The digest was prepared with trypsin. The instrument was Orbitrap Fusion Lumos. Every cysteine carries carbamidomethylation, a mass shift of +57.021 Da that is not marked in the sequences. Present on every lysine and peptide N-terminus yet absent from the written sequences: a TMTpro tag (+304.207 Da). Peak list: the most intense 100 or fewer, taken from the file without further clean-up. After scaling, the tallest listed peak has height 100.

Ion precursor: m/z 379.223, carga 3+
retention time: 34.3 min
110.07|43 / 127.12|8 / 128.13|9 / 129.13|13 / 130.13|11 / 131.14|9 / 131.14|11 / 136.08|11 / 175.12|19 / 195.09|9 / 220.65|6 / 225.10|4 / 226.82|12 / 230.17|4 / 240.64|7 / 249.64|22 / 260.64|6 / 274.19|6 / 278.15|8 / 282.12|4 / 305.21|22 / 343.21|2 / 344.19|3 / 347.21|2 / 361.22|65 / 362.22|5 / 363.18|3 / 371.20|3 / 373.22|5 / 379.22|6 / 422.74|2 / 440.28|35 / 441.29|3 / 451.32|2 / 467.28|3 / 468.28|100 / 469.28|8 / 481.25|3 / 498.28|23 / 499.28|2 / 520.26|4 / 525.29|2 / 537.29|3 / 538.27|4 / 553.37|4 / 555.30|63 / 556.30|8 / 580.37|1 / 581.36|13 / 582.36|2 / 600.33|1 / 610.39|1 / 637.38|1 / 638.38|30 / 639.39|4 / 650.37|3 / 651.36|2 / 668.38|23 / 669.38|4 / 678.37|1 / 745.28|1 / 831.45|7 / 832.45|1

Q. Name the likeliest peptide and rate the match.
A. YIGHSVR
Match probability: 0.99
Close rivals: none in contention

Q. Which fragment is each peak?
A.
y1	175.12
y2	274.19
y3	361.22
y4	498.28
y4++	249.64
y5	555.30
y5++	278.15
y6	668.38
b1	468.28
b2	581.36
b3	638.38
y3-H2O	343.21
y3-NH3	344.19
y4-NH3	481.25
y4-H2O++	240.64
y5-H2O	537.29
y5-NH3	538.27
y6-H2O	650.37
y6-NH3	651.36
b5-H2O++	422.74
a1	440.28
a2	553.37
a3	610.39
precursor-H2O+++	373.22
precursor+++	379.22
internal GH	195.09
internal HS	225.10
internal GHS	282.12
imm H	110.07
imm Y	136.08
tag ion	305.21
reporter ion	127.12
reporter ion	128.13
reporter ion	129.13
reporter ion	130.13
reporter ion	131.14
reporter ion	131.14
y3 isotope	362.22
a1 isotope	441.29
b1 isotope	469.28
y4 isotope	499.28
y5 isotope	556.30
b2 isotope	582.36
b3 isotope	639.39
y6 isotope	669.38

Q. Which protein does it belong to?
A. histidine kinase (ntrY, Q6MIW0), residues 427 to 433.